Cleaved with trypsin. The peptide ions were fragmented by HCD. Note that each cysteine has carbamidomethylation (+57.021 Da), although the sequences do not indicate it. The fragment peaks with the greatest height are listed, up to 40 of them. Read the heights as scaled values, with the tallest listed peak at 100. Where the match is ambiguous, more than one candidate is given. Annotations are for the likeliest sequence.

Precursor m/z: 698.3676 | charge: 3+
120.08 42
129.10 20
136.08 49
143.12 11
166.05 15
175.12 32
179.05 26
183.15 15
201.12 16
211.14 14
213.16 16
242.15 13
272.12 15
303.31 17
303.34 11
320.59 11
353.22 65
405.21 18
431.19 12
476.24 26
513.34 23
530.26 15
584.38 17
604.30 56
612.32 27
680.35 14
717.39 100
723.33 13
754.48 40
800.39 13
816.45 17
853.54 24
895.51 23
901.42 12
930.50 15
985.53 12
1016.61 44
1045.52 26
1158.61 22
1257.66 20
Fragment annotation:
y1 +R 175.12
y3 +TE 405.21
y4 +A 476.24
y5 +Q 604.30
y6 +I 717.39
y7 +V 816.45
y8 +N 930.50
y9 +D 1045.52
y10 +L 1158.61
y11 +V 1257.66
b7 723.33
b3-H2O 272.12
internal VL 213.16
internal IQ 242.15
imm Y 136.08
Possible sequences:
1. STTYGNVLVLDNVIQATER (very high)
Formula: C90H149N25O32
Precursor mass error: +0.4 ppm
Intensity explained: 45%
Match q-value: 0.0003